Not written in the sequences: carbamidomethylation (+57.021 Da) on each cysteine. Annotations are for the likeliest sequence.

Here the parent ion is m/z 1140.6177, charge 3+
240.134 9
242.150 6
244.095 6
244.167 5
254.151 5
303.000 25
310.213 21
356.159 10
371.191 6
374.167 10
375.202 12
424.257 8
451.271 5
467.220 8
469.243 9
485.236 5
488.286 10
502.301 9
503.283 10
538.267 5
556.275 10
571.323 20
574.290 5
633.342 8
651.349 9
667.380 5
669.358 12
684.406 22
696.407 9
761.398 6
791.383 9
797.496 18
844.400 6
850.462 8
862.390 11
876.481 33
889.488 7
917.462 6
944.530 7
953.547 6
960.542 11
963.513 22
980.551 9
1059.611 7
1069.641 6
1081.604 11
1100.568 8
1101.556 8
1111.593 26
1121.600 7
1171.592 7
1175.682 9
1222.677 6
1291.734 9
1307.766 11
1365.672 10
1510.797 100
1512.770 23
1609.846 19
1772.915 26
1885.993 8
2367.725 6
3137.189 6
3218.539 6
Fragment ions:
- 240.134: b3-H2O
- 310.213: int. PVL
- 375.202: int. LNF
- 424.257: int. PVLN
- 469.243: b6-H2O
- 488.286: int. LNFL
- 503.283: y4
- 556.275: b7-H2O
- 571.323: int. PVLNF
- 574.290: b7
- 669.358: b8-H2O
- 684.406: int. PVLNFL
- 876.481: y7
- 963.513: y8
- 1100.568: y9
- 1121.600: y19-H2O++
- 1171.592: y10
- 1510.797: y13
- 1609.846: y14
- 1772.915: y15
- 1885.993: y16
Hits:
#1 LGSSAASLYPVLNFLLYVPELAHSPLYIQDK picked at isotope +1 [85%]
Modified residues: none
Calculated mass: 3417.8224 Da
Bond coverage: 10 of 30
From protein: GPI-anchor transamidase component PIGS (PIGS, Q96S52)
Position in protein: 311-341
Stretches of unproven order: L1-S7, L8-L15, P19-L21, P25-Y27, I28-K31

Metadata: Organism of origin: Homo sapiens. Sample details: material: cell line; strain: CAOV3. The proteins were cleaved with trypsin. For these spectra the fragmentation method was HCD.